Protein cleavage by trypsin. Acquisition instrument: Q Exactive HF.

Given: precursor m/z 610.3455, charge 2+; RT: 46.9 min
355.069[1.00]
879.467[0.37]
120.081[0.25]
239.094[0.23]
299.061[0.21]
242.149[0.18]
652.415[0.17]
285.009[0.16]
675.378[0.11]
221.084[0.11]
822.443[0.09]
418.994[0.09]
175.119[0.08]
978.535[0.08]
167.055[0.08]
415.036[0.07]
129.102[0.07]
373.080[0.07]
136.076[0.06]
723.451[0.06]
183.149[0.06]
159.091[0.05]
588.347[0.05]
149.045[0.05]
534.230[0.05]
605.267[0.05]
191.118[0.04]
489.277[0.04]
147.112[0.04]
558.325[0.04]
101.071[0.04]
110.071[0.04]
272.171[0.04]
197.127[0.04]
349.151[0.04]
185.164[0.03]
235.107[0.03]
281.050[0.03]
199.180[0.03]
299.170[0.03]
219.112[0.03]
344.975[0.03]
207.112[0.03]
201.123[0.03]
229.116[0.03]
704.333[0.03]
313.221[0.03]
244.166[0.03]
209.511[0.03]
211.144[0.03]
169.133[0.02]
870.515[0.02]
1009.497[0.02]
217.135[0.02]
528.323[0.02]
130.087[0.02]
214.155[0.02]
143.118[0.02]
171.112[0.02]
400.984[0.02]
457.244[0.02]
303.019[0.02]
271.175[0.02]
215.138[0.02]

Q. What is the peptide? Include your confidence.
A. AGLVGFSVSNLR (0.99)

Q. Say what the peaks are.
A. 175.119: y_1; 489.277: y_4; 588.347: y_5; 675.378: y_6; 822.443: y_7; 879.467: y_8; 978.535: y_9; 242.149: b_3; 271.175: y_2-NH3; 101.071: a_2; 214.155: a_3; 120.081: immonium F